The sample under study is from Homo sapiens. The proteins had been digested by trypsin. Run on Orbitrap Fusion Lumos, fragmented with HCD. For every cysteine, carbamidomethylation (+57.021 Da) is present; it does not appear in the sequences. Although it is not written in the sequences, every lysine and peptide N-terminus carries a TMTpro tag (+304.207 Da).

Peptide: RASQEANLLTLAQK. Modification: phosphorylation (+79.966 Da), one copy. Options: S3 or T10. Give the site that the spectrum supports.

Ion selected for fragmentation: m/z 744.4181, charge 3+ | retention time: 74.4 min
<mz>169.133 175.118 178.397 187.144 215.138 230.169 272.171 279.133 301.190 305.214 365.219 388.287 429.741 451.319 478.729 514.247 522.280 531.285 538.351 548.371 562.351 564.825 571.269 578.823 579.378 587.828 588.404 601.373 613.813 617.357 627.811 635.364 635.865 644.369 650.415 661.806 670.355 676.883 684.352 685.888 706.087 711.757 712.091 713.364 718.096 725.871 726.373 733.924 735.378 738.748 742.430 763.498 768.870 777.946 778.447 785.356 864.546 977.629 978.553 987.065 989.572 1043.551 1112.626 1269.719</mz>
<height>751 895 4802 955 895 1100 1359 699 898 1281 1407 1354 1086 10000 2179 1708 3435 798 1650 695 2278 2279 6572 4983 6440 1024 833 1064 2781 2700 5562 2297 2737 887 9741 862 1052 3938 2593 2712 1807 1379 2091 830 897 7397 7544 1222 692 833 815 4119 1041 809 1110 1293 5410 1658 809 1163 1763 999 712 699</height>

Modification at S3 explains b7++ at 571.269, b8++ at 627.811 and y5 at 864.546; modification at T10 does not. The modified site is S3, giving RAS(ph)QEANLLTLAQK.

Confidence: high
Peaks accounted for: 187.144: internal LT-CO; 215.138: internal LT; 301.190: b3-H3PO4++; 305.214: cleaved tag; 365.219: b4-H3PO4++; 429.741: b5-H3PO4++; 451.319: y1; 478.729: b5++; 514.247: b6++; 522.280: b7-H3PO4++; 562.351: y2-NH3; 571.269: b7++; 578.823: b8-H3PO4++; 579.378: y2; 601.373: b3-H3PO4; 627.811: b8++; 635.364: b9-H3PO4++; 635.865: b9-H3PO4++ 13C; 650.415: y3; 684.352: b9++; 685.888: b10-H3PO4++; 711.757: precursor-H3PO4+++; 712.091: precursor-H3PO4+++ 13C; 725.871: b10-H2O++; 726.373: b10-H2O++ 13C; 738.748: precursor-NH3+++; 742.430: b11-H3PO4++; 763.498: y4; 777.946: b12-H3PO4++; 778.447: b12-H3PO4++ 13C; 864.546: y5; 977.629: y6; 1043.551: b7-H3PO4; 1269.719: b9-H3PO4